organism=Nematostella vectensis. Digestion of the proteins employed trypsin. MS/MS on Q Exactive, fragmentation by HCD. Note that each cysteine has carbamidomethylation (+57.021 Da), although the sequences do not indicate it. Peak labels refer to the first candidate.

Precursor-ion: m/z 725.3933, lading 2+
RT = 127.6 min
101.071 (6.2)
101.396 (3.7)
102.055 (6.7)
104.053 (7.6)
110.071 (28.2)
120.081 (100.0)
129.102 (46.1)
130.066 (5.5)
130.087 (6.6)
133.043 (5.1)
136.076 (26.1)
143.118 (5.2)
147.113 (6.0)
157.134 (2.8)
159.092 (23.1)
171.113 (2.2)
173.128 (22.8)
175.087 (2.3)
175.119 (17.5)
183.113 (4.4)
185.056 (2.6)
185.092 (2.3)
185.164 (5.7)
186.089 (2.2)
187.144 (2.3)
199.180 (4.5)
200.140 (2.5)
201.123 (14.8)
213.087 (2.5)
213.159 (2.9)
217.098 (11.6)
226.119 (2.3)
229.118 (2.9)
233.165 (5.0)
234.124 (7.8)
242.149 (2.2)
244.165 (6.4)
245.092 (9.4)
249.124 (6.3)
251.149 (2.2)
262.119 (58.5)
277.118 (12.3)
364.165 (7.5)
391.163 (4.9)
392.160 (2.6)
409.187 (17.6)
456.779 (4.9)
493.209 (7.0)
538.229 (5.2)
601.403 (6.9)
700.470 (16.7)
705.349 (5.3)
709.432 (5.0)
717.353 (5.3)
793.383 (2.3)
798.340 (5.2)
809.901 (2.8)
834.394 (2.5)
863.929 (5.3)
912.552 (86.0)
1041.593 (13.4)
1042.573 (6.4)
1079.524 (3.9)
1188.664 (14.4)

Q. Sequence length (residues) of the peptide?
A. It contains 12 residues.

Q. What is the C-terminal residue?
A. Arginine, written R.

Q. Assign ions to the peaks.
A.
102.055: imm E
120.081: imm F
173.128: SI-CO internal
175.119: y1
183.113: SI-H2O internal
185.092: PD-CO internal
201.123: SI internal
213.087: PD internal
234.124: a2
245.092: b2-NH3
249.124: FE-CO internal
262.119: b2
277.118: FE internal
391.163: NFE internal
392.160: b3-NH3
409.187: b3
456.779: y8^2
538.229: b4
601.403: y5
700.470: y6
912.552: y8
1041.593: y9
1188.664: y10

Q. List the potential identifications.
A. FNFEPDVSILLR (99%)

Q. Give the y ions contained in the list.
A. y1, y5, y6, y8, y9 and y10.